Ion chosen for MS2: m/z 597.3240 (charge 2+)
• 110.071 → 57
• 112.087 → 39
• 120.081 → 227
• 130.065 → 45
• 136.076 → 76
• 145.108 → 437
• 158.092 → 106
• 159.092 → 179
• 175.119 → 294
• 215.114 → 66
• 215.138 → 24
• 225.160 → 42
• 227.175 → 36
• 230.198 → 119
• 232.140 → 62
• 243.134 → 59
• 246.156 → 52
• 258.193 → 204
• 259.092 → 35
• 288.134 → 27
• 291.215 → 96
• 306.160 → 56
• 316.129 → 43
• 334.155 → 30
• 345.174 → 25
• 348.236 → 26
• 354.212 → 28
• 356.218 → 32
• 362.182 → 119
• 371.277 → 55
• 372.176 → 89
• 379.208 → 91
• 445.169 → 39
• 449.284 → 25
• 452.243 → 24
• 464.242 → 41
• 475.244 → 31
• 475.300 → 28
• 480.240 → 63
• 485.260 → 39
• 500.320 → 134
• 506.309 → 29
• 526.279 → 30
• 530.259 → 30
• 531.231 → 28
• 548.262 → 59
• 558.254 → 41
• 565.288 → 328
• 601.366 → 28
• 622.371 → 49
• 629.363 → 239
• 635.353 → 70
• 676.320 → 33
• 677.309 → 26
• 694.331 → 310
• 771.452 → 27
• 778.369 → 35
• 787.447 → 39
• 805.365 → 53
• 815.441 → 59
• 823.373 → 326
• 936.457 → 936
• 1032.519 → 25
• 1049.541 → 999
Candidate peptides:
* (+144.10)-ILEEWFGR: high, 99%
PTMs: an iTRAQ 4-plex tag on the N-terminus
Matched intensity: 71%
Bond coverage: 7 of 7
Protein's organism: Mus musculus
Measured neutral mass: 1192.633 Da
Matched peaks:
- y1, 175.119
- y2, 232.140
- y3, 379.208
- y4, 565.288
- y5, 694.331
- y6, 823.373
- y7, 936.457
- b1, 258.193
- b2, 371.277
- b3, 500.320
- b4, 629.363
- b5, 815.441
- y1-NH3, 158.092
- y2-NH3, 215.114
- y3-NH3, 362.182
- y4-NH3, 548.262
- y5-H2O, 676.320
- y5-NH3, 677.309
- y6-H2O, 805.365
- a1, 230.198
- a4, 601.366
- a5, 787.447
- internal LE-CO, 215.138
- internal LE, 243.134
- internal EE, 259.092
- internal EW-CO, 288.134
- internal WF-CO, 306.160
- internal EW, 316.129
- internal WF, 334.155
- internal LEE, 372.176
- internal EEW, 445.169
- internal LEEW, 558.254
- immonium R-NH3, 112.087
- immonium F, 120.081
- immonium W, 159.092
- cleaved tag, 145.108

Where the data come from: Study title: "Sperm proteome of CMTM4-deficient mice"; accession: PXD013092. The sample under study is from Mus musculus. The sample: material: sperm; itraq mix: Cmtm4 knockout and wild type. Protein digestion was performed with trypsin. Mass spectrometer used: Q Exactive.